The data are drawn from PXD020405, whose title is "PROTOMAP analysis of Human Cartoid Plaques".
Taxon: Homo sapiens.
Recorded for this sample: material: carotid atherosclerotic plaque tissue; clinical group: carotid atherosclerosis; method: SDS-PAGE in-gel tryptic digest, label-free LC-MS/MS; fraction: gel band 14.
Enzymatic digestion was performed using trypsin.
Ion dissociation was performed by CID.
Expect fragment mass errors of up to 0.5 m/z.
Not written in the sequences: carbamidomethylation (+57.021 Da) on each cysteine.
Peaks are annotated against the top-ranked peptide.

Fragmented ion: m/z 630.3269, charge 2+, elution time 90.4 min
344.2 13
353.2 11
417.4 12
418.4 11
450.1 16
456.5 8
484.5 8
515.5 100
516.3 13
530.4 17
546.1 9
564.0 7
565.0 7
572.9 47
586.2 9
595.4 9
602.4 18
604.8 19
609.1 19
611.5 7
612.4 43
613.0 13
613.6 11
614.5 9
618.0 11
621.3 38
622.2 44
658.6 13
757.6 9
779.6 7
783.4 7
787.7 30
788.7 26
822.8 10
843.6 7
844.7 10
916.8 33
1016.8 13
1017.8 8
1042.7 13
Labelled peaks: y4 = 417.4, y5 +L = 530.4, y6 +K = 658.6, y7 +E = 787.7, y8 +E = 916.8, y9++ +L = 515.5, y10++ +D = 572.9, b3 +DDL = 344.2, b5 +EE = 602.4, b7 +KL = 843.6, b9 +AQ = 1042.7, y10-H2O++ = 564.0, precursor-H2O++ = 621.3
Possible sequences:
1. DDLEEKLAQAK (high)
Mods: none; Formula: C53H90N14O21; Precursor error: -1.0 ppm; Explained intensity: 49%; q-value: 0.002; Protein: Tropomyosin alpha-4 chain (TPM4, P67936); Location: 218-228; Order not fixed by the main ion series: A8-Q9, A10-K11